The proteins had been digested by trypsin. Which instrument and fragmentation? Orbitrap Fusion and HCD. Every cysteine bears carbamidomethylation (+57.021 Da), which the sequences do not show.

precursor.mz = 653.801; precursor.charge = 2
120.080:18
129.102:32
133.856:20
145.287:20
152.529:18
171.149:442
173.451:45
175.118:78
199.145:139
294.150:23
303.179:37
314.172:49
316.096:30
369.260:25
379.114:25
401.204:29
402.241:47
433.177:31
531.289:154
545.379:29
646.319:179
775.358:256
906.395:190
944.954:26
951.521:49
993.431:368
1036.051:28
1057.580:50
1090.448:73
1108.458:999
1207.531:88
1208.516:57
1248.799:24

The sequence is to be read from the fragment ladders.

The neutral mass calculated from the precursor m/z 653.801 and charge 2+ is 1305.587 Da.

We read the y series from the C-terminus, starting from water plus a proton (19.018):
y1 175.118: +156.100 = R
y2 303.179: +128.061 = Q
y3 402.241: +99.062 = V
y4 531.289: +129.048 = E
y5 646.319: +115.030 = D
y6 775.358: +129.039 = E
y7 906.395: +131.037 = M
y8 993.431: +87.036 = S
y9 1108.458: +115.027 = D
y10 1207.531: +99.073 = V
Going from the last y ion to the whole peptide (MH+): 99.06 = V

b ladder, read from the N-terminal end, beginning with a proton (1.007):
b2 199.145: +198.138 = perhaps V + V
b3 314.172: +115.027 = D
b4 401.204: +87.032 = S

VVDSMEDEVQR is the matched peptide, and its calculated mass is 1305.587 Da.

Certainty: 0.99
Interpreted peaks: 1108.458: y9+; 171.149: a2+; 993.431: y8+; 775.358: y6+; 906.395: y7+; 646.319: y5+; 531.289: y4+; 199.145: b2+; 1207.531: y10+; 175.118: y1+; 1090.448: y9-H2O+; 314.172: b3+; 402.241: y3+; 303.179: y2+; 433.177: VDSM internal; 401.204: b4+